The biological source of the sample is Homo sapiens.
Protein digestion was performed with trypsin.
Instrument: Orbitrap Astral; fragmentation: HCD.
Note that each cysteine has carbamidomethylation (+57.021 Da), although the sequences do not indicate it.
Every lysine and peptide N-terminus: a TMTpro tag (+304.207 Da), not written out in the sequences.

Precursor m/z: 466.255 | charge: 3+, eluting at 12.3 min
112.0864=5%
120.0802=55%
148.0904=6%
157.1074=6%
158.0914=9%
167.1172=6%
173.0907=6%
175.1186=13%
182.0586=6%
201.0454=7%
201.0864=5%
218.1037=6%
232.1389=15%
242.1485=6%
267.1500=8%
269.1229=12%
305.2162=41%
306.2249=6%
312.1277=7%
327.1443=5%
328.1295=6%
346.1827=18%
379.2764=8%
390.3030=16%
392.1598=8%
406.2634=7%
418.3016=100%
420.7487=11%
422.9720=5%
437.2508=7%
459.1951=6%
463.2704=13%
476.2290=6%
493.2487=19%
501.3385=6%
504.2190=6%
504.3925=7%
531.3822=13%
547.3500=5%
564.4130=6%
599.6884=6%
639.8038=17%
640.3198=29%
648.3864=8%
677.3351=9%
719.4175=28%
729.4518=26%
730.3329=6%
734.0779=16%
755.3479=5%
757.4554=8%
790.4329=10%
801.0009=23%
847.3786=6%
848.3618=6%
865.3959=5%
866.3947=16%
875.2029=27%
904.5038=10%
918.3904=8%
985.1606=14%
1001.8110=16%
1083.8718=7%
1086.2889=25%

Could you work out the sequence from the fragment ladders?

The neutral mass of the precursor (m/z 466.255, 3+) is 1395.743 Da.

We read the y series from the C-terminus, starting from water plus a proton (19.018):
y1 175.1186: +156.1008 = R
y2 232.1389: +57.0203 = G
y3 346.1827: +114.0438 = N
y4 493.2487: +147.0660 = F
y5 640.3198: +147.0711 = F
y6 755.3479: +115.0281 = D
y7 866.3947: +111.0468 = Q(-17.03)
Taking the last y ion from MH+ leaves 530.36 = possibly L/I + L/I, after taking off the terminal +304.21

b ladder, read from the N-terminal end, beginning with a proton (1.007):
b1 418.3016: +417.2943 = L/I with the terminal +304.21
b2 531.3822: +113.0806 = L/I
b? 757.4554: +226.0732 = a stretch of undetermined residues

LLQ(-nh3)DFFNGR, calculated mass 1395.747 Da, is the peptide that was matched. The mass differences alone cannot distinguish L from I.

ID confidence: fairly high, 90%
Fragment ions:
m/z 112.0864: R-NH3 immonium
m/z 120.0802: F immonium
m/z 157.1074: y1-H2O
m/z 158.0914: y1-NH3
m/z 175.1186: y1
m/z 232.1389: y2
m/z 305.2162: tag ion
m/z 346.1827: y3
m/z 390.3030: a1
m/z 418.3016: b1
m/z 476.2290: y4-NH3
m/z 493.2487: y4
m/z 531.3822: b2
m/z 640.3198: y5
m/z 755.3479: y6
m/z 757.4554: b4
m/z 848.3618: y7-H2O
m/z 866.3947: y7
m/z 904.5038: b5